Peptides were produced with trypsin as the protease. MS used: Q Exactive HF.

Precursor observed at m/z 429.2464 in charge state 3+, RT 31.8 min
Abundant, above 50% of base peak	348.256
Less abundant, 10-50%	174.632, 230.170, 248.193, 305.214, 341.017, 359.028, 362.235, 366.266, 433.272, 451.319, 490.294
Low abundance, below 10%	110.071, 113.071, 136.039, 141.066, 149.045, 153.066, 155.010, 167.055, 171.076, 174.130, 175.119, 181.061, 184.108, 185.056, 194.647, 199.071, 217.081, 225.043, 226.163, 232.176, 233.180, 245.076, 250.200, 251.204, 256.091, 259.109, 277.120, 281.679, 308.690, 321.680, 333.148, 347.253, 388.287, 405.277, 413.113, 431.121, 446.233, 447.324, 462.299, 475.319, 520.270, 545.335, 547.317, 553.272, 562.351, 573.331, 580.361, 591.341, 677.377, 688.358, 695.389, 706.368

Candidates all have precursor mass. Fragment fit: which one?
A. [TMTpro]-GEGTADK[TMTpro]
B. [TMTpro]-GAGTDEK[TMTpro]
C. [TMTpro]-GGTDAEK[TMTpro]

Which one? B, [TMTpro]-GAGTDEK[TMTpro]. Looking at matched b and y ions, we get 3 for A, 9 for B and 5 for C.

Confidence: almost certain, 99%
Ion assignments:
451.319 y1
226.163 y1(2+)
580.361 y2
695.389 y3
362.235 b1
433.272 b2
490.294 b3
591.341 b4
706.368 b5
562.351 y2-H2O
281.679 y2-H2O(2+)
677.377 y3-H2O
573.331 b4-H2O
688.358 b5-H2O
405.277 a2
462.299 a3
305.214 whole tag